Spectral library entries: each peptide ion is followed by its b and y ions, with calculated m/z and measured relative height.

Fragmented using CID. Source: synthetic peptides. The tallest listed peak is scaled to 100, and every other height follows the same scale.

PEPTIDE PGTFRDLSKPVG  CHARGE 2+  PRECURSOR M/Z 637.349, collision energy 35
(272.160;30) "y3"
(400.255;3) "y4"
(487.287;2) "y5"
(501.772;13) "b9++"
(509.788;2) "y9++"
(550.298;19) "b10++"
(559.299;4) "b5"
(560.311;4) "y10++"
(588.822;3) "y11++"
(599.833;49) "b11++"
(600.372;37) "y6"
(674.326;13) "b6"
(715.398;1) "y7"
(787.410;10) "b7"
(874.442;9) "b8"
(1002.537;100) "b9"

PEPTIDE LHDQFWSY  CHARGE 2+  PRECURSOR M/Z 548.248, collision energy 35
(182.081;35) "y1"
(251.150;7) "b2"
(269.113;65) "y2"
(366.177;1) "b3"
(414.195;4) "b6++"
(455.193;21) "y3"
(457.711;31) "b7++"
(491.706;1) "y7++"
(494.236;9) "b4"
(602.261;6) "y4"
(641.304;30) "b5"
(730.320;1) "y5"
(827.383;100) "b6"
(845.346;2) "y6"
(914.416;60) "b7"

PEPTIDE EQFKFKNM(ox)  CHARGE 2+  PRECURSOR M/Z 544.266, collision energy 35
(166.053;8) "y1"
(258.108;25) "b2"
(280.096;42) "y2"
(340.674;17) "b5++"
(342.181;8) "y5++"
(405.177;17) "b3"
(408.191;50) "y3"
(415.715;42) "y6++"
(461.743;50) "b7++"
(479.744;17) "y7++"
(555.260;100) "y4"
(680.340;25) "b5"
(683.354;58) "y5"
(808.435;17) "b6"
(830.423;83) "y6"
(922.478;8) "b7"

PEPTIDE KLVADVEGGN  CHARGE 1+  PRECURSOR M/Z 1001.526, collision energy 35
(412.292;10) "b4"
(527.319;58) "b5"
(590.242;5) "y6"
(626.387;64) "b6"
(661.279;18) "y7"
(755.430;100) "b7"
(760.347;7) "y8"
(812.451;38) "b8"
(869.473;99) "b9"
(873.431;12) "y9"

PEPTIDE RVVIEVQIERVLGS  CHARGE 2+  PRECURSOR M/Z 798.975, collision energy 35
(256.177;1) "b2"
(355.245;5) "b3"
(412.753;3) "b7++"
(451.259;5) "y8++"
(468.329;12) "b4"
(469.295;7) "b8++"
(500.793;2) "y9++"
(531.325;40) "y5"
(533.816;4) "b9++"
(565.314;4) "y10++"
(597.372;74) "b5"
(611.867;64) "b10++"
(621.856;3) "y11++"
(660.367;11) "y6"
(661.401;16) "b11++"
(671.390;9) "y12++"
(696.440;34) "b6"
(717.943;31) "b12++"
(720.925;6) "y13++"
(746.454;100) "b13++"
(773.452;13) "y7"
(824.499;29) "b7"
(901.510;11) "y8"
(937.583;28) "b8"
(1000.579;56) "y9"
(1066.625;54) "b9"
(1129.621;15) "y10"
(1222.727;1) "b10"
(1242.705;14) "y11"
(1341.774;20) "y12"
(1440.842;22) "y13"

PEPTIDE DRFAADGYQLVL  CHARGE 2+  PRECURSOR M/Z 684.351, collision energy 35
(231.170;1) "y2"
(472.313;1) "y4"
(512.728;2) "b9++"
(561.278;6) "b5"
(569.270;39) "b10++"
(618.804;100) "b11++"
(626.838;2) "y11++"
(676.305;3) "b6"
(896.390;3) "b8"
(1024.448;4) "b9"
(1137.532;11) "b10"

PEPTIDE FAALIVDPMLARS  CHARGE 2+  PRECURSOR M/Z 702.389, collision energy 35
(219.113;5) "b2"
(262.151;2) "y2"
(290.150;13) "b3"
(333.188;4) "y3"
(403.234;24) "b4"
(446.272;4) "y4"
(501.276;2) "y9++"
(516.318;39) "b5"
(557.818;4) "y10++"
(577.313;1) "y5"
(593.337;4) "y11++"
(615.386;29) "b6"
(649.868;24) "b12++"
(674.365;71) "y6"
(730.413;16) "b7"
(789.392;51) "y7"
(888.461;100) "y8"
(958.507;3) "b9"
(1001.545;43) "y9"
(1071.591;5) "b10"
(1114.629;7) "y10"
(1142.628;4) "b11"
(1185.666;4) "y11"

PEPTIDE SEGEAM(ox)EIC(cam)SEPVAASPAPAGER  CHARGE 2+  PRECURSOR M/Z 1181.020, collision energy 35
(361.183;1) "y3"
(529.273;18) "y5"
(600.310;3) "y6"
(621.218;2) "b6"
(697.363;47) "y7"
(750.261;4) "b7"
(784.395;71) "y8"
(855.432;30) "y9"
(863.345;11) "b8"
(926.469;48) "y10"
(944.432;2) "y18++"
(979.951;3) "y19++"
(1023.376;8) "b9"
(1025.537;2) "y11"
(1044.472;1) "y20++"
(1072.983;7) "y21++"
(1110.408;4) "b10"
(1122.590;100) "y12"
(1137.504;1) "y22++"
(1239.450;26) "b11"
(1251.633;11) "y13"
(1336.503;1) "b12"
(1338.665;18) "y14"
(1435.572;18) "b13"
(1498.695;40) "y15"
(1506.609;11) "b14"
(1577.646;26) "b15"
(1611.780;9) "y16"
(1664.678;15) "b16"
(1740.822;5) "y17"
(1832.768;11) "b18"
(1887.858;2) "y18"

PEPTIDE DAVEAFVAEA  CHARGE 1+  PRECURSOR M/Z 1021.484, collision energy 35
(486.219;2) "b5"
(536.271;1) "y5"
(633.288;15) "b6"
(732.356;37) "b7"
(736.351;2) "y7"
(803.393;45) "b8"
(932.436;100) "b9"

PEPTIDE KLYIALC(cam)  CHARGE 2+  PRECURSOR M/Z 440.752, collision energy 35
(179.048;58) "y1"
(242.186;6) "b2"
(292.133;40) "y2"
(351.731;2) "b6++"
(363.170;37) "y3"
(405.250;15) "b3"
(476.254;17) "y4"
(518.334;45) "b4"
(589.371;41) "b5"
(639.317;9) "y5"
(702.455;100) "b6"

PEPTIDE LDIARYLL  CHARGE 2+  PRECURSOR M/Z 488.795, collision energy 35
(229.118;30) "b2"
(245.186;100) "y2"
(285.174;5) "b5++"
(318.197;3) "y5++"
(342.202;62) "b3"
(366.706;22) "b6++"
(374.739;30) "y6++"
(408.249;16) "y3"
(413.239;11) "b4"
(423.248;64) "b7++"
(432.253;27) "y7++"
(564.350;16) "y4"
(569.341;16) "b5"
(635.388;58) "y5"
(732.404;30) "b6"
(748.472;69) "y6"
(845.488;92) "b7"
(863.499;11) "y7"

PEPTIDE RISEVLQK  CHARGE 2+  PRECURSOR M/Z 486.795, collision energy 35
(147.113;7) "y1"
(270.192;3) "b2"
(275.171;10) "y2"
(349.713;6) "b6++"
(357.224;7) "b3"
(388.255;12) "y3"
(413.743;2) "b7++"
(585.336;71) "b5"
(698.420;100) "b6"
(703.398;3) "y6"
(816.483;5) "y7"
(826.478;76) "b7"

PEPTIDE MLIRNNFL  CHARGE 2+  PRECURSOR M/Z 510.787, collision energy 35
(245.132;15) "b2"
(279.170;7) "y2"
(358.216;4) "b3"
(371.705;6) "b6++"
(388.724;8) "y6++"
(393.213;2) "y3"
(445.266;100) "y7++"
(628.360;4) "b5"
(663.357;15) "y5"
(742.403;17) "b6"
(776.441;48) "y6"
(889.525;26) "y7"